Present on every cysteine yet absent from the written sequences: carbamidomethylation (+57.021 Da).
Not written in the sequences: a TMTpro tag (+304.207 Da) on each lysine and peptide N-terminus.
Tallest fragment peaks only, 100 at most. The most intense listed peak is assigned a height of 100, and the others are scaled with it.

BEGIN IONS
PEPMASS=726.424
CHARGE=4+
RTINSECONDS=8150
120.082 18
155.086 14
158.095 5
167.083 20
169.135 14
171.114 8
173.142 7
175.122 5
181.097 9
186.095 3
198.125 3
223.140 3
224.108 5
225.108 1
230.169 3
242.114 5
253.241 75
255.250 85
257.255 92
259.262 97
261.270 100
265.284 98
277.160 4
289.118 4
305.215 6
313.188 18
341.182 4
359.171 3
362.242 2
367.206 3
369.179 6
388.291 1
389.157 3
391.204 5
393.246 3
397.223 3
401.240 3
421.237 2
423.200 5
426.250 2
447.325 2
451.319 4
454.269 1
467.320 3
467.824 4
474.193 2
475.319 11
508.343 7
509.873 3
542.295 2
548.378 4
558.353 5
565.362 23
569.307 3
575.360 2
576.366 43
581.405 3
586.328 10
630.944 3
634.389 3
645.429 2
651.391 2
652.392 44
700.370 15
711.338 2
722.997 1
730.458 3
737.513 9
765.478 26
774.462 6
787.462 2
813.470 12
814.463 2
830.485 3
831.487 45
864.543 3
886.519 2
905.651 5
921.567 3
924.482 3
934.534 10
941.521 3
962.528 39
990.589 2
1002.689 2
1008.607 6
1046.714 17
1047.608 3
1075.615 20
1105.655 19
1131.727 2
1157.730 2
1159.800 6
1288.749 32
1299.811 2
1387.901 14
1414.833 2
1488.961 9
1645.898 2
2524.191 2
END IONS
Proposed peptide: KPVILEVTPGGFDQINPVTNR (90%)
Elemental formula: C119[13C]14H218N30[15N]4O37; Monoisotopic mass: 2901.6573 Da; Explained intensity: 10%; Backbone bonds with an ion: 10 of 20; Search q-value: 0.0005; Observed mass: 2901.667 Da; Order taken from the database: P2-V3, E6-V7, P9-D13, Q14-I15, P17-N20
Fragment matches:
* 120.082 = immonium F
* 158.095 = y(1)-NH3
* 175.122 = y(1)
* 305.215 = cleaved tag
* 467.320 = b(3)^2+
* 542.295 = y(20)^4+
* 569.307 = y(5)-NH3
* 586.328 = y(5)
* 700.370 = y(6)
* 737.513 = b(1)
* 905.651 = a(3)
* 924.482 = y(8)-NH3
* 941.521 = y(8)
* 1046.714 = b(4)
* 1159.800 = b(5)
* 1387.901 = b(7)
* 1488.961 = b(8)

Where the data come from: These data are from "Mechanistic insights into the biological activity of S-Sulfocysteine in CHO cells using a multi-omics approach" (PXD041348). The sample material stems from Cricetulus griseus. Sample conditions: run type: fraction series; strain: CHO-K1 GS; material: cells; extract: tryptic peptides, high pH reversed-phase fraction; fraction: fraction 4. Enzyme: trypsin. Measurements were performed with timsTOF Pro as the instrument.